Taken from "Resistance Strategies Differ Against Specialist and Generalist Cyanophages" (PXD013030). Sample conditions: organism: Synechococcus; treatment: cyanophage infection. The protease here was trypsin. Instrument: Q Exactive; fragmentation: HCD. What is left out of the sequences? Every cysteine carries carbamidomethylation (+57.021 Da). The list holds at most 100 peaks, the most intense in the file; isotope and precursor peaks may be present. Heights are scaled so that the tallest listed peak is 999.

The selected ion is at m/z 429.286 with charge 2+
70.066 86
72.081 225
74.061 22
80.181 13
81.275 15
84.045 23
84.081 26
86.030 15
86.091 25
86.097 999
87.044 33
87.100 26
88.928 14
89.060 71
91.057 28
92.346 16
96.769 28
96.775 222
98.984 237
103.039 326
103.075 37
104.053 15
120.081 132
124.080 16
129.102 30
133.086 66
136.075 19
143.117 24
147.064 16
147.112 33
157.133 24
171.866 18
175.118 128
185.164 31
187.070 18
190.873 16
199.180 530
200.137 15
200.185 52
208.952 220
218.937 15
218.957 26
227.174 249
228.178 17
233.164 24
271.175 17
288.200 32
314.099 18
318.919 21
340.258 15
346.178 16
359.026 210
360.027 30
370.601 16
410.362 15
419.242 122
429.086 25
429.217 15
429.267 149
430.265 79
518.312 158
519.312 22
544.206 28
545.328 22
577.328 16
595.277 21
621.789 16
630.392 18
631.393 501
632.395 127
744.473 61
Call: LLLVMLR
Match probability: 0.99
Modifications: none
Formula: C40H76N10O8S
Calculated mass: 856.5568 Da
Explained intensity: 55%
Observed mass: 856.557 Da
Residues whose order the peaks leave open: none
Peaks accounted for:
- imm V, 72.081
- imm L/I, 86.097
- imm L/I isotope, 87.100
- imm M, 104.053
- y1, 175.118
- a2, 199.180
- a2 isotope, 200.185
- b2, 227.174
- b2 isotope, 228.178
- y2-NH3, 271.175
- y2, 288.200
- b3, 340.258
- y3, 419.242
- y4, 518.312
- y4 isotope, 519.312
- y5, 631.393
- y5 isotope, 632.395
- y6, 744.473